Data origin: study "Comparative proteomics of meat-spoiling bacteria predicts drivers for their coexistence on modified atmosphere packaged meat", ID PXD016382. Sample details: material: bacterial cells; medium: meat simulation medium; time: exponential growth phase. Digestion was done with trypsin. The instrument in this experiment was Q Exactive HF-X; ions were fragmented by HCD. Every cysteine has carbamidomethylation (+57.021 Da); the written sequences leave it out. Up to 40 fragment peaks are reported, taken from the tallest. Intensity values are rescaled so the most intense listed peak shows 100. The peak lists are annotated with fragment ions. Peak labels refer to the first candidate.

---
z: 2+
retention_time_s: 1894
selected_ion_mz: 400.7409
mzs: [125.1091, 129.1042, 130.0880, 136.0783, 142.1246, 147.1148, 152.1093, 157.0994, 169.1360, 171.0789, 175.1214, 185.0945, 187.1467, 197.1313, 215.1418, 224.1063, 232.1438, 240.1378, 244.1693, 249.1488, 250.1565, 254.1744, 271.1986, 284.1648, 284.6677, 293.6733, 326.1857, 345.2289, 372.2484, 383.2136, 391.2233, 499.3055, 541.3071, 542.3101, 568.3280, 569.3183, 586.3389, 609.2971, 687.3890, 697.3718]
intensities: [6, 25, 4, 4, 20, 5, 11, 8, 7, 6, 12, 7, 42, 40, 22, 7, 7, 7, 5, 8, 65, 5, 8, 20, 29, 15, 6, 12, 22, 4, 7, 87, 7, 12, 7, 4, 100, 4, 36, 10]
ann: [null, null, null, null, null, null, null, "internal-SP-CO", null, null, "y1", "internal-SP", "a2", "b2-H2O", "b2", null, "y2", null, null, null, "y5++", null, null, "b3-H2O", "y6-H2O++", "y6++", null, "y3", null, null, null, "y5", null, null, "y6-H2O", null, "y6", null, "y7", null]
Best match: LTSPGIGR - 99%
PTMs: none | Chemical formula: C34H61N11O11 | Calculated monoisotopic mass: 799.4552 Da | Explained intensity: 71% | Backbone bonds with an ion: 6 of 7 | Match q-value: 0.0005 | Precursor neutral mass: 799.467 Da